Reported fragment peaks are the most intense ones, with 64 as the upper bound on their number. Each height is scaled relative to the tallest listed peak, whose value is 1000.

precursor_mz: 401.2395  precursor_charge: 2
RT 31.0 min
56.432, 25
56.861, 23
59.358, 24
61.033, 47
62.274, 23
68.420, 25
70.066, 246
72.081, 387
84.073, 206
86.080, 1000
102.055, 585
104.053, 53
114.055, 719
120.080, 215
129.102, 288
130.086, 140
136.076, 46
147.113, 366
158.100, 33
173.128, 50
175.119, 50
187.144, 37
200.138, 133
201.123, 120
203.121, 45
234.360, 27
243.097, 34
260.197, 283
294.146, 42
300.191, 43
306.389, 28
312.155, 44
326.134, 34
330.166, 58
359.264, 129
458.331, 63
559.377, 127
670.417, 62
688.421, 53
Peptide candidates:
1. (ac)-AETVVLK 99%
Modified residues: acetylation on the N-terminus
Elemental formula: C36H64N8O12
Intensity explained: 61%
Bonds covered: 6 of 6
Stretches of unproven order: none
Peak annotations:
mz,ion
72.08,imm(V)
102.06,imm(E)
114.06,b1
129.10,y1-H2O
130.09,y1-NH3
147.11,y1
173.13,int. TV-CO
201.12,int. TV
243.10,b2
260.20,y2
300.19,int. TVV
312.16,int. ETV-H2O
326.13,b3-H2O
330.17,int. ETV
359.26,y3
458.33,y4
559.38,y5
670.42,y6-H2O
688.42,y6

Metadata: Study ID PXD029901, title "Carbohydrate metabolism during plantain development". This one is from Musa AAB Group. Sample details: material: fruit pulp; extract: phenol extraction, ammonium acetate precipitation, tryptic digest. Digestion of the proteins employed trypsin. Spectra from Q Exactive.